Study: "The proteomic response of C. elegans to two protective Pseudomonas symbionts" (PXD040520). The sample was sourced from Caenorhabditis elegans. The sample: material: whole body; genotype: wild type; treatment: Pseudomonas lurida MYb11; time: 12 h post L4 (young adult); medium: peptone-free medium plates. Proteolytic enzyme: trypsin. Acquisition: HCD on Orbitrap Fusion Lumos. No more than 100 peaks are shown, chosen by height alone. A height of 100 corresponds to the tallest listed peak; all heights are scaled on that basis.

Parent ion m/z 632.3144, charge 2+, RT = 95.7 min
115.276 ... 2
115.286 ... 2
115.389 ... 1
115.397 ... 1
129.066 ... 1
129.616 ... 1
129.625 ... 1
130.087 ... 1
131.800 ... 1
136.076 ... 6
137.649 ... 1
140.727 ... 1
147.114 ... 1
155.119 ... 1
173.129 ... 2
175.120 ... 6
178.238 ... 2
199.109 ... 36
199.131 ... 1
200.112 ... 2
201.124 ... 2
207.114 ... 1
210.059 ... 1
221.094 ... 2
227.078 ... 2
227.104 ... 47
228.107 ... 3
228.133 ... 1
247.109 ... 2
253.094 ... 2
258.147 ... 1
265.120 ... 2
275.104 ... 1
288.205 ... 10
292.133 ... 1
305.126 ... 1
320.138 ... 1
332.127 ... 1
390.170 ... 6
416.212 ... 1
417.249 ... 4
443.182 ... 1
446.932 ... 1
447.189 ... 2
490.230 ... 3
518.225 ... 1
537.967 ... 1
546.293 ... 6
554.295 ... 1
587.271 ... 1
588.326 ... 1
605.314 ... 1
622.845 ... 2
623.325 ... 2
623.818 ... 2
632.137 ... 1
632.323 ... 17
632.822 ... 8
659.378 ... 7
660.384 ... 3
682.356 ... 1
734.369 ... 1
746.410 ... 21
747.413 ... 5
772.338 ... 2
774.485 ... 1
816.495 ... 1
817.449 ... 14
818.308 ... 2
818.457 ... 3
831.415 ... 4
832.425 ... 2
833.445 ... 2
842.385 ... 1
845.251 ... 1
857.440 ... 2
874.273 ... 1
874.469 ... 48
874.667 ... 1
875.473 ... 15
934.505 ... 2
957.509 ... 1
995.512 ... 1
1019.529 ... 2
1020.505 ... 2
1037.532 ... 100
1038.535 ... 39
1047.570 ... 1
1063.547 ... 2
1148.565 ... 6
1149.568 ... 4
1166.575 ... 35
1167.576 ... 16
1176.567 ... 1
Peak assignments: {"175.120": "y(1)", "288.205": "y(2)", "417.249": "y(3)", "546.293": "y(4)", "659.378": "y(5)", "746.410": "y(6)", "817.449": "y(7)", "874.469": "y(8)", "1037.532": "y(9)", "1166.575": "y(10)", "227.104": "b(2)", "390.170": "b(3)", "447.189": "b(4)", "518.225": "b(5)", "857.440": "y(8)-NH3", "1019.529": "y(9)-H2O", "1020.505": "y(9)-NH3", "1148.565": "y(10)-H2O", "199.109": "a(2)", "490.230": "a(5)", "632.323": "prec²⁺", "129.066": "int. GA", "173.129": "int. SL-CO", "201.124": "int. SL", "221.094": "int. YG", "292.133": "int. YGA", "136.076": "Imm-Y", "200.112": "a(2) 13C", "228.107": "b(2) 13C", "632.822": "prec²⁺ 13C", "660.384": "y(5) 13C", "747.413": "y(6) 13C", "818.457": "y(7) 13C", "875.473": "y(8) 13C", "1038.535": "y(9) 13C", "1149.568": "y(10)-H2O 13C", "1167.576": "y(10) 13C"}
Top candidate: PEYGASLEELR, probability 0.99
Modified residues: none | Monoisotopic mass: 1262.6143 Da | Precursor error: -0.0 ppm | Matched intensity: 87% | From protein: Calcium-transporting ATPase (mca-3, O76832) | Protein positions: 2-12 | Organism: Caenorhabditis elegans | Neutral mass: 1262.614 Da